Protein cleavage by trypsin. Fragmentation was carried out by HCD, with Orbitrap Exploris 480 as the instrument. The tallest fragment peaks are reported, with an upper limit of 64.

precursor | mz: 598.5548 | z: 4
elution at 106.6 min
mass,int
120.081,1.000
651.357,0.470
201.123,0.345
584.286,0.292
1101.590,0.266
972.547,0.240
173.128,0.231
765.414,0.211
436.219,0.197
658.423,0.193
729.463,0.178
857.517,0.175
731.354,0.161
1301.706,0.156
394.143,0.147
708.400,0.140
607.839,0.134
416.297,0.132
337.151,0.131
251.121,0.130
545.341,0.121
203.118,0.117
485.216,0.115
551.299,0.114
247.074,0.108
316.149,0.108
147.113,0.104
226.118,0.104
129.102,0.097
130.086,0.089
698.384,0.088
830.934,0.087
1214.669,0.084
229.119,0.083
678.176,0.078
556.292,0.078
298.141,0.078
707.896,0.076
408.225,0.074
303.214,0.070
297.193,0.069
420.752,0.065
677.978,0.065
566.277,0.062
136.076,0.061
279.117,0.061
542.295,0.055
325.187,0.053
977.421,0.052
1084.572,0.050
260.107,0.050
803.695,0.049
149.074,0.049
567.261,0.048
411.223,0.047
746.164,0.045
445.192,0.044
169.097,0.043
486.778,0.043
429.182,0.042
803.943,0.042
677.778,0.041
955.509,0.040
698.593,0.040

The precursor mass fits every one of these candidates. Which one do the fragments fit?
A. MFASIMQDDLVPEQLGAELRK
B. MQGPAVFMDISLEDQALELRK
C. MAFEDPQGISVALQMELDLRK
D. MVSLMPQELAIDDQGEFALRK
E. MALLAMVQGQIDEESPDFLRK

Answer: B
Matched b and y ion counts: 5 for A, 23 for B, 3 for C, 3 for D and 3 for E.

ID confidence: near certain
Interpreted peaks: [(120.08, "Imm-F"), (651.36, "y11(2+)"), (201.12, "int(IS)"), (584.29, "b6"), (1101.59, "y9"), (972.55, "y8"), (173.13, "int(IS-28)"), (765.41, "y13(2+)"), (658.42, "y5"), (729.46, "y6"), (857.52, "y7"), (731.35, "b7"), (1301.71, "y11"), (394.14, "int(FMD)"), (607.84, "y10(2+)"), (416.30, "y3"), (251.12, "int(FM-28)"), (545.34, "y4"), (485.22, "b5"), (551.30, "y9(2+)"), (247.07, "int(MD)"), (316.15, "int(DIS)"), (147.11, "y1"), (226.12, "int(GPA)"), (129.10, "y1-18"), (130.09, "y1-17"), (830.93, "y14(2+)"), (1214.67, "y10"), (229.12, "int(DI)"), (556.29, "a6"), (298.14, "int(DIS-18)"), (707.90, "y12(2+)"), (303.21, "y2"), (420.75, "y7-17(2+)"), (566.28, "b6-18"), (279.12, "int(FM)"), (542.30, "y9-18(2+)"), (325.19, "int(GPAV)"), (977.42, "b9"), (1084.57, "y9-17"), (260.11, "b2"), (567.26, "b6-17"), (445.19, "int(SLED)"), (169.10, "int(PA)"), (486.78, "y8(2+)")]